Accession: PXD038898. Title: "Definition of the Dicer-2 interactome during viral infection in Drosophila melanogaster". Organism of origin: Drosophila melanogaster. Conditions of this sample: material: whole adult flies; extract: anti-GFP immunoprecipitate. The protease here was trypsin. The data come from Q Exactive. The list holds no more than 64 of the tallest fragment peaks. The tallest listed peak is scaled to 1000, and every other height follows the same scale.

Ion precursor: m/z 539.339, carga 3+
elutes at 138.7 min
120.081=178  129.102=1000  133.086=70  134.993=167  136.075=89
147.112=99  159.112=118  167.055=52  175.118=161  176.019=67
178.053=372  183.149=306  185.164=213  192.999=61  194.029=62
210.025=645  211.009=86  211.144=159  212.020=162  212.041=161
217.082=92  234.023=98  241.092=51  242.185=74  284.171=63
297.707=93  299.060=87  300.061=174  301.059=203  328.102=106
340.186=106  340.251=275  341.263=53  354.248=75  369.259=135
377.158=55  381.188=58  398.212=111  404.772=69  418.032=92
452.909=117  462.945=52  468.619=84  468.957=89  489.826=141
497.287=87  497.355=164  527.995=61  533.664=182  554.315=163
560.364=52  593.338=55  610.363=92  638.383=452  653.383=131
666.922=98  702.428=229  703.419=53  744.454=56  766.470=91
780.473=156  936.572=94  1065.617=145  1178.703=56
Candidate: RVIKPLEGLLVNHK
Reliability: 0.99
Elemental formula: C74H130N22O18; Monoisotopic mass: 1614.9933 Da; Matched intensity: 30%; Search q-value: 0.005; Residues the ladder does not order: R1-I3, G8-L9
Fragment annotation: 120.081 b2-NH3++, 129.102 y1-H2O+, 147.112 y1+, 284.171 y2+, 297.707 b5++, 341.263 a3+, 354.248 b6++, 369.259 b3+, 381.188 y3-NH3+, 398.212 y3+, 497.287 y4+, 497.355 b4+, 533.664 precursor-NH3+++, 560.364 b10++, 593.338 y5-NH3+, 610.363 y5+, 666.922 b12++, 780.473 y7+